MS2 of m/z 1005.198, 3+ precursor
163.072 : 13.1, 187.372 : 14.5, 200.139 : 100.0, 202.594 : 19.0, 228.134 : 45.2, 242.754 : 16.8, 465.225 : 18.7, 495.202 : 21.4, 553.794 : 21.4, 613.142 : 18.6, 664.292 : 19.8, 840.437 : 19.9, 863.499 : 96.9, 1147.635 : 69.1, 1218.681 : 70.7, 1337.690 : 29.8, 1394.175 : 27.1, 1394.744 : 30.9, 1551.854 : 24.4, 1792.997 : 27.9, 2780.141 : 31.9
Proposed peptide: NILSASSTYFHQLFSVAGQVVELSFIR (low)
Precursor neutral mass: 3012.572 Da
Peaks accounted for:
200.139 → a2
228.134 → b2
863.499 → y7
1218.681 → y11
1551.854 → y14
1792.997 → y16

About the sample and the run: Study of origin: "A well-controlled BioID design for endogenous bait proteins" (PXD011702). The biological material was derived from Homo sapiens. Sample conditions: strain: HCT116; material: cells; treatment: doxorubicin and biotin; dose: doxorubicin 1 µM; biotin 50 µM; time: 24 h; medium: McCoy's 5A with dialyzed FBS; extract: streptavidin enrichment of biotinylated proteins. The proteins underwent trypsin digestion. Instrument for these spectra: Q Exactive. The software merged each recognised isotope cluster into one peak at charge 1.